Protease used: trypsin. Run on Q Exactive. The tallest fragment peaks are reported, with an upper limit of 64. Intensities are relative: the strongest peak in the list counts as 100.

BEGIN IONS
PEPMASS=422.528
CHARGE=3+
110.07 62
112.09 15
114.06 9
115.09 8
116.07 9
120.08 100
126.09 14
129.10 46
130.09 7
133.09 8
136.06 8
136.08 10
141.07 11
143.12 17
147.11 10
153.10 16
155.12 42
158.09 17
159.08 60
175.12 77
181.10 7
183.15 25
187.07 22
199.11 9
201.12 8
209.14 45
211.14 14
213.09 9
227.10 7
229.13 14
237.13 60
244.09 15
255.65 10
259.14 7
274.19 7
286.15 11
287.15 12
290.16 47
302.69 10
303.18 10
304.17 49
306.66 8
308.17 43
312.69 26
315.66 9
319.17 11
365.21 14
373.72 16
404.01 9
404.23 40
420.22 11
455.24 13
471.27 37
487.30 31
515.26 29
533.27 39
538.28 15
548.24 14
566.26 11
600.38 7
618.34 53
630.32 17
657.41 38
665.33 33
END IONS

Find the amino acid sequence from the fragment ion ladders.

Precursor at m/z 422.528 and 3+, hence neutral mass 1264.562 Da.

y series, read from the C-terminus, starting from water plus a proton (19.018):
y1 175.12: +156.10 = R
y2 303.18: +128.06 = Q
y3 404.23: +101.05 = T
y4 533.27: +129.04 = E
y5 630.32: +97.05 = P
MH+ - last y ion: 635.25 = an unread stretch

b series, N-terminal residue first, counted from a proton (1.007):
b2 237.13: +236.12 = perhaps H + V (order unknown)
b3 308.17: +71.04 = A
b4 455.24: +147.07 = F

From b 455.24, y 630.32 and the neutral mass: 181.02 = T(+79.97)

Result: <gap 236.12>AFT[Phospho]PETQR, incomplete where a mass is shown.

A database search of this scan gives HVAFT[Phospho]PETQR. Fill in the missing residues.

236.12 Da is HV, whose residues add up to 236.127.
Peptide mass: 1264.560 Da (calculated).

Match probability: 99%
Annotation: y1 (175.12), y2 (303.18), y3 (404.23), y4 (533.27), y5 (630.32), y5++ (315.66), b2 (237.13), b3 (308.17), b4 (455.24), y1-NH3 (158.09), y2-NH3 (286.15), y4-H2O (515.26), y5-H2O++ (306.66), b3-H2O (290.16), b5-H3PO4 (538.28), a2 (209.14), int(PE-CO) (199.11), int(PE) (227.10), imm H (110.07), imm R-NH3 (112.09), imm F (120.08)